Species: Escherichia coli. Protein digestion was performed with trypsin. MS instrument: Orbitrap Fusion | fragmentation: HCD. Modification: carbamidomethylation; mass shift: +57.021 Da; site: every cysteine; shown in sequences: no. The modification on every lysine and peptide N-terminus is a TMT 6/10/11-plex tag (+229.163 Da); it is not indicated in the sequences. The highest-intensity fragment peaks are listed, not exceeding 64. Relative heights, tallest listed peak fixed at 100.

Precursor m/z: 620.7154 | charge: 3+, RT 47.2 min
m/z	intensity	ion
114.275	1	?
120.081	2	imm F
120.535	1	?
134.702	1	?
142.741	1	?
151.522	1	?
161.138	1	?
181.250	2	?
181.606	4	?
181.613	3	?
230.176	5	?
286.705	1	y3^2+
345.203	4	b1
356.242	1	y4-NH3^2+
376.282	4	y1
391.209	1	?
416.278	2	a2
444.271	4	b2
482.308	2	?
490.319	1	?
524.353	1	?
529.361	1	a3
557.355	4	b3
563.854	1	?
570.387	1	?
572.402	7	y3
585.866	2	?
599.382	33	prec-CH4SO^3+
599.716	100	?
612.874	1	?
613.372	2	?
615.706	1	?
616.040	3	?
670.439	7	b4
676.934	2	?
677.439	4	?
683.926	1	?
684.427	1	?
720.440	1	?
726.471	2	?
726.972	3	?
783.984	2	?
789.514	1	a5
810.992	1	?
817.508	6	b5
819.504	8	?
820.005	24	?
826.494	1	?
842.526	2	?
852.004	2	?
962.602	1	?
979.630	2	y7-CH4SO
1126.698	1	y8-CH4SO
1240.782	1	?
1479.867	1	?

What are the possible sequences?
  DVILFPAM[+15.9949]RPVK (98%)

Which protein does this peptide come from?
Lysine--tRNA ligase (lysS, Q8XD57), residues 494 to 505.

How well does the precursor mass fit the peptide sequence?
The computed m/z is 620.7109; the error is therefore +7.3 ppm.

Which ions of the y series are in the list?
y1 and y3.

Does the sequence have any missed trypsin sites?
None present.